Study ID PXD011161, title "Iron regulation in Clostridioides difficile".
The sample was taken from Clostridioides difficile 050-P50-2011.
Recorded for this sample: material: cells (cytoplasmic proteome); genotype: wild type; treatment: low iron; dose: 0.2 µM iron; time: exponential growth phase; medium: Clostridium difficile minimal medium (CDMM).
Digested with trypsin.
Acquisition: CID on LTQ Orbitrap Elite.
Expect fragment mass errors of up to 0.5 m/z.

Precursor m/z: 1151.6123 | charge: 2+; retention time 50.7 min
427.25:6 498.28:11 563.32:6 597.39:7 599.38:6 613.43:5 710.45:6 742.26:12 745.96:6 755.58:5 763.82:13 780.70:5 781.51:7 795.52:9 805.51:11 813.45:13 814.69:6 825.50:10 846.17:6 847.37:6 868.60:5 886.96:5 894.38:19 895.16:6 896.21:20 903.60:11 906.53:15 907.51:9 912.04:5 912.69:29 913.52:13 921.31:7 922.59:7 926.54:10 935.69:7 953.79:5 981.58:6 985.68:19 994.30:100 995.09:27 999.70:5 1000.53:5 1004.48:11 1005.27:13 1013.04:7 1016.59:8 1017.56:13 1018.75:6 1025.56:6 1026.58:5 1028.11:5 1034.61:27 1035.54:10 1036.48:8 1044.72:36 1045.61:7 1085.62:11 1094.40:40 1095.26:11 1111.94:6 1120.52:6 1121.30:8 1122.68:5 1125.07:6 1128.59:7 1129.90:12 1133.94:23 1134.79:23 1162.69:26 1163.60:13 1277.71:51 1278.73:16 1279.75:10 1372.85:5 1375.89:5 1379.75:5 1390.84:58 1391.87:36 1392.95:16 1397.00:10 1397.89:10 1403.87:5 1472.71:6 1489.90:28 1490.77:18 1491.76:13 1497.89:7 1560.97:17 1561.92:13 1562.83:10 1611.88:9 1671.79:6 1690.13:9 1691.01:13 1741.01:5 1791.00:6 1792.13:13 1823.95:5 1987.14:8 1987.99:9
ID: DVTPVTEAVLDKQTNQTTTIK
Confidence in the match: 99%
Close rivals: none
Modifications: none; Mass error: +1.6 ppm; Share of listed intensity explained: 55%; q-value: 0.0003; Observed mass: 2301.210 Da; Residues the ladder does not order: P4-V5, T17-K21
What each peak is: 563.32 (y5) | 805.51 (y7) | 906.53 (y8) | 1034.61 (y9) | 1162.69 (y10) | 1277.71 (y11) | 1390.84 (y12) | 1489.90 (y13) | 1560.97 (y14) | 1791.00 (y16) | 896.21 (y16²⁺) | 1987.14 (y18) | 994.30 (y18²⁺) | 1044.72 (y19²⁺) | 1094.40 (y20²⁺) | 613.43 (b6) | 813.45 (b8) | 1025.56 (b10) | 1497.89 (b14) | 1611.88 (b15) | 1016.59 (y9-H2O) | 1017.56 (y9-NH3) | 1372.85 (y12-H2O) | 795.52 (b8-H2O) | 894.38 (b9-H2O) | 1122.68 (b11-H2O) | 1379.75 (b13-NH3) | 1823.95 (b17-NH3) | 907.51 (y8 M+1) | 1018.75 (y9-NH3 M+1) | 1026.58 (b10 M+1) | 1035.54 (y9 M+1) | 1163.60 (y10 M+1) | 1278.73 (y11 M+1) | 1391.87 (y12 M+1) | 1490.77 (y13 M+1) | 1561.92 (y14 M+1) | 1987.99 (y18 M+1)